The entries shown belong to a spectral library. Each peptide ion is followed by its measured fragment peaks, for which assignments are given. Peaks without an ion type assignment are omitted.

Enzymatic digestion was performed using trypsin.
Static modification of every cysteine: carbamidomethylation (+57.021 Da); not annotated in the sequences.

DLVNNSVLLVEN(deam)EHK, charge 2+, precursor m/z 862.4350
201.1290 = 100 = a2
229.1138 = 51 = b2
284.1723 = 37 = y2
342.1942 = 29 = internal-LVE
756.3361 = 28 = y6
395.1978 = 22 = y3-H2O
310.1736 = 20 = b3-H2O
413.2168 = 20 = y3
1396.6584 = 18 = y12
528.2219 = 17 = y4
869.4244 = 17 = y7
300.1894 = 15 = a3
982.5468 = 15 = y8
1168.5778 = 15 = y10
657.2585 = 14 = y5
1081.6185 = 12 = y9
1282.7113 = 12 = y11
639.2504 = 11 = y5-H2O
539.2493 = 11 = b5-NH3
Match confidence: 99%

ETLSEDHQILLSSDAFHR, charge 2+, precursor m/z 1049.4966
530.2772 = 100 = y4
175.1234 = 42 = y1
932.4349 = 38 = y8
295.1544 = 37 = y2-NH3
213.0927 = 29 = b2-H2O
381.1534 = 27 = internal-DHQ
819.3803 = 27 = y7
1286.6982 = 24 = y11
1158.6504 = 21 = y10
513.2620 = 18 = y4-NH3
801.3448 = 16 = y7-H2O
732.3273 = 15 = y6
1045.5580 = 14 = y9
811.3814 = 14 = b15-H2O++
922.3979 = 14 = b8-H2O
1166.5564 = 13 = b10
1053.4984 = 13 = b9
1423.7020 = 13 = y12
794.3248 = 13 = b7-H2O
1027.5450 = 12 = y9-H2O
940.3982 = 12 = b8
459.2436 = 11 = y3
231.1002 = 11 = b2
242.1531 = 11 = internal-QI
285.1379 = 11 = internal-FH
413.2033 = 11 = b4-H2O
645.2885 = 11 = y5
469.1624 = 11 = internal-SEDH
344.1726 = 11 = b3
1268.6735 = 11 = y11-H2O
715.3221 = 10 = y6-NH3
1025.4719 = 10 = a9
312.1766 = 10 = y2
812.3167 = 10 = b7
Match confidence: 99%